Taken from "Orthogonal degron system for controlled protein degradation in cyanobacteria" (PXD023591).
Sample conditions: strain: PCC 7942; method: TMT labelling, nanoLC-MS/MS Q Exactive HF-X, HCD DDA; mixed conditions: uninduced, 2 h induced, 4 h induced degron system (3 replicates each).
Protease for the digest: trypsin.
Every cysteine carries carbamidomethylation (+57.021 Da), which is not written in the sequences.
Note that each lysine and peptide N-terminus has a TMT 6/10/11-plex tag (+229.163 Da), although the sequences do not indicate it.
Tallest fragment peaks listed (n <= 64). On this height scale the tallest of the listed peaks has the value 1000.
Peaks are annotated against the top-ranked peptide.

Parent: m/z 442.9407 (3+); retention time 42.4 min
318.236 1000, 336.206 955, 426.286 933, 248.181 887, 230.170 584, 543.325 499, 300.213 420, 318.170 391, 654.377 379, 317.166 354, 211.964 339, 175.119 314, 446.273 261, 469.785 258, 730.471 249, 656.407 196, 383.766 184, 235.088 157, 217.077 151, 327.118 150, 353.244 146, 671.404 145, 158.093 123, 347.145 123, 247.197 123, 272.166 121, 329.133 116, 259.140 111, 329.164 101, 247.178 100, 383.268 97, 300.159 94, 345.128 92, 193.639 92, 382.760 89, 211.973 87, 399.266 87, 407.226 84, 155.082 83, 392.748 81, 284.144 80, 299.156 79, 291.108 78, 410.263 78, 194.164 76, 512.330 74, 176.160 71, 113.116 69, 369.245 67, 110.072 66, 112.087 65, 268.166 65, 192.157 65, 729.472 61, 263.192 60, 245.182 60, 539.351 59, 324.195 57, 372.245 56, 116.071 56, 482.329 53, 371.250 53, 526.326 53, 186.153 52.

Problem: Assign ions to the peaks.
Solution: 175.119 is y1+ +R | 446.273 is y4+ +GLT | 543.325 is y5+ +P | 272.166 is y5++ | 656.407 is y6+ +L | 193.639 is b1++ +R | 671.404 is b4+ +LGD | 336.206 is b4++ | 392.748 is b5++ +L | 469.785 is b7++ +PG | 526.326 is b8++ +L | 158.093 is y1-NH3+ | 259.140 is y2-NH3+ | 482.329 is b2-NH3+ | 539.351 is b3-NH3+ | 654.377 is b4-NH3+ | 268.166 is LPG internal | 112.087 is R-NH3 immonium | 230.170 is whole tag

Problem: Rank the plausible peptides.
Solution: RLGDLPGLTR (0.99)

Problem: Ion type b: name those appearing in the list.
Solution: b1, b4, b5, b7 and b8.